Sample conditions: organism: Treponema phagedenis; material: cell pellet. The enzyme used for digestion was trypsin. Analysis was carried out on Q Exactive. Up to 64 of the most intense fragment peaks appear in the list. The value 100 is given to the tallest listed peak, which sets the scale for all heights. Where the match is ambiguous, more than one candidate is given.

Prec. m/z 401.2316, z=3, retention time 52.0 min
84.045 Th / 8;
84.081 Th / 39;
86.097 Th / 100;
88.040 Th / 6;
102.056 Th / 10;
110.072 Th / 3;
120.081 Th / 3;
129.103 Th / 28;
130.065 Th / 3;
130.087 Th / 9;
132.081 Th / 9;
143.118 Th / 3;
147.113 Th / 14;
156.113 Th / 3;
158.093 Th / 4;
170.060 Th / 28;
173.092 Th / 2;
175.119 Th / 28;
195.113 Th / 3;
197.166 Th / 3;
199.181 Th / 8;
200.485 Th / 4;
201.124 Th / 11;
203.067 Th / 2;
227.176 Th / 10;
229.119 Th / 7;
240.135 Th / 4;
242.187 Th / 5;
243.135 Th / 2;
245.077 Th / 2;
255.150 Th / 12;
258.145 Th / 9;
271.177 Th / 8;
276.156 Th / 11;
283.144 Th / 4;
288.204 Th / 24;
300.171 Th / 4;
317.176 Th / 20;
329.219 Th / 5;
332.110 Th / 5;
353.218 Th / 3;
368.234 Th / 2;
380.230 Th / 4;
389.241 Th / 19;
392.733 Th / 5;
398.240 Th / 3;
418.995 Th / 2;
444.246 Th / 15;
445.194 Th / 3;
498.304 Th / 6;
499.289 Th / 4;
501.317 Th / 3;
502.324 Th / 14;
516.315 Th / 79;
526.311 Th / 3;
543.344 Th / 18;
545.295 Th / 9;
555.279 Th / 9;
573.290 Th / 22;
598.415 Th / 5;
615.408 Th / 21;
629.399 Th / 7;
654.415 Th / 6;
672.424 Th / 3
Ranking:
1) KLSDELDLLR 99%
Chemical formula: C52H92N14O18
Calculated monoisotopic mass: 1200.6714 Da
Error: +1.3 ppm
Matched intensity: 60%
Backbone bonds with an ion: 7 of 9
Interpreted peaks: 84.045 [Imm-E-H2O], 84.081 [Imm-K-NH3], 86.097 [Imm-L/I], 88.040 [Imm-D], 102.056 [Imm-E], 158.093 [y1-NH3], 175.119 [y1], 199.181 [LL-CO internal], 201.124 [LS internal], 203.067 [SD internal], 227.176 [LL internal], 229.119 [LD internal], 242.187 [b2], 243.135 [EL internal], 245.077 [DE internal], 271.177 [y2-NH3], 288.204 [y2], 329.219 [b3], 332.110 [SDE internal], 444.246 [b4], 445.194 [LSDE internal], 498.304 [y4-H2O], 499.289 [y4-NH3], 516.315 [y4], 545.295 [a5], 555.279 [b5-H2O], 573.290 [b5], 629.399 [y5]